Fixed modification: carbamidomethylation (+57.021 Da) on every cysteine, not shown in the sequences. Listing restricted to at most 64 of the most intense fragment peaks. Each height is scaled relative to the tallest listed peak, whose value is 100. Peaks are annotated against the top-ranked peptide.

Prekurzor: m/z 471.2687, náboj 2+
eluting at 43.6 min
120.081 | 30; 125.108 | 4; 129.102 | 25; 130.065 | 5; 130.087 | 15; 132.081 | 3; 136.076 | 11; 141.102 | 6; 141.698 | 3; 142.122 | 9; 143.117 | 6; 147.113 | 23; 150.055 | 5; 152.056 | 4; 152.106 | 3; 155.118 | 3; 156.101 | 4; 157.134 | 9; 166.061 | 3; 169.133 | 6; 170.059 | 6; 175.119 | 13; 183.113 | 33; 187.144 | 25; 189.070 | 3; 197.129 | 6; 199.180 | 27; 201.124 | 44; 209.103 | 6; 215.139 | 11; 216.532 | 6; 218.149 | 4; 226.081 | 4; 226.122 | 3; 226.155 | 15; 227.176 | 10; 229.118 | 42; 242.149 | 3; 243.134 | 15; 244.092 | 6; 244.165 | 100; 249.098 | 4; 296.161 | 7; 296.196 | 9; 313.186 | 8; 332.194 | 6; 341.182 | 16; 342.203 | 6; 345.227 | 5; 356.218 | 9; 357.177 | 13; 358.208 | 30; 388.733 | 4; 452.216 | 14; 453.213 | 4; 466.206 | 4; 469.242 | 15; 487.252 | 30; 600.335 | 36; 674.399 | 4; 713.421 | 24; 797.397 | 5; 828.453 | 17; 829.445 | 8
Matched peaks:
  129.102 y1-H2O
  130.087 y1-NH3
  147.113 y1
  199.180 int II-CO
  201.124 a2
  215.139 int IE-CO
  226.081 int EN-H2O
  226.155 y2-H2O
  227.176 int II
  229.118 b2
  243.134 int IE
  244.092 int EN
  244.165 y2
  341.182 y3-NH3
  342.203 b3
  356.218 int IIE
  357.177 int IEN
  358.208 y3
  469.242 y4-H2O
  487.252 y4
  600.335 y5
  713.421 y6
  828.453 y7
Peptide call: LDIIENPK, probability 0.99
Modified residues: none
Elemental formula: C42H72N10O14
Precursor error: -0.1 ppm
Matched intensity: 64%
Order not fixed by the main ion series: none

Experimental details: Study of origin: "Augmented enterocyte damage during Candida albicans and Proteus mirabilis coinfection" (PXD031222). The study's record names Candida albicans and Proteus mirabilis HI4320. Sample details: strain: HI4320; medium: KBM cell culture medium; treatment: none (unconditioned medium); time: 5 h. The sample was digested using trypsin. The spectra were recorded on Q Exactive HF.